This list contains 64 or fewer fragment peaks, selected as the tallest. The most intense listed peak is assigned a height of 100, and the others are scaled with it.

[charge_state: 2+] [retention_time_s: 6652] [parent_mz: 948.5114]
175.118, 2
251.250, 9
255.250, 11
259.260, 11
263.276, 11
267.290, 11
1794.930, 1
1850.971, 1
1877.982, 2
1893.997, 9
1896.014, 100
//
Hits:
- [+304.2071]-DNATLLTQVQTTMR (prob. 60%)
Marked peaks: 175.118: y1, 1896.014: p

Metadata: Origin (species): Cricetulus griseus. The enzyme used for digestion was trypsin. Source instrument: timsTOF Pro.